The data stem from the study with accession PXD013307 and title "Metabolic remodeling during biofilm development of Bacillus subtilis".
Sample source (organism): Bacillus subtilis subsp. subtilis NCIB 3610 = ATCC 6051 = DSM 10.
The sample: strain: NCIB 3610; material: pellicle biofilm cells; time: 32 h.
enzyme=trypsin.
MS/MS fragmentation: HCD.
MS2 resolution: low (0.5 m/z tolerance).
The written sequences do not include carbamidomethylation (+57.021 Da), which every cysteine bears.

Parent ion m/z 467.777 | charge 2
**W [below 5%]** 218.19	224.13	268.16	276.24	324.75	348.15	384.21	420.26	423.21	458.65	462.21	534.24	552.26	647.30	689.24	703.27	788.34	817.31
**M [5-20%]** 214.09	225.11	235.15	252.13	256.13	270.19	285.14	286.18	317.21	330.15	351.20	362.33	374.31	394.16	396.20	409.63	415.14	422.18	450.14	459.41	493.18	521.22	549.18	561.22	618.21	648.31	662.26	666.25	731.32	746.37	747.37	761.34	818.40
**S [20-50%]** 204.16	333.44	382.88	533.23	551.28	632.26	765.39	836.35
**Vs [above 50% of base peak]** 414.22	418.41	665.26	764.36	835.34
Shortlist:
1. VAVNHPLGK, probability 0.99
Elemental formula: C42H71N13O11
Cleavages seen: 8 of 8
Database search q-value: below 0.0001
From protein: 3-dehydroquinate synthase (aroB, P31102)
Protein positions: 143-151
Taxon: Bacillus subtilis
Order taken from the database: none
Fragment matches: y2 204.16 | y3 317.21 | y4 414.22 | y5 551.28 | y6 665.26 | y7 764.36 | y7(2+) 382.88 | y8 835.34 | y8(2+) 418.41 | b3 270.19 | b4 384.21 | b5 521.22 | b6 618.21 | b7 731.32 | b8 788.34 | y4-H2O 396.20 | y5-H2O 533.23 | y6-H2O 647.30 | y6-NH3 648.31 | y7-H2O 746.37 | y7-NH3 747.37 | y8-NH3 818.40 | b3-H2O 252.13 | a5 493.18 | y4 iso1 415.14 | y5 iso1 552.26 | y6 iso1 666.25 | y7 iso1 765.39 | y8 iso1 836.35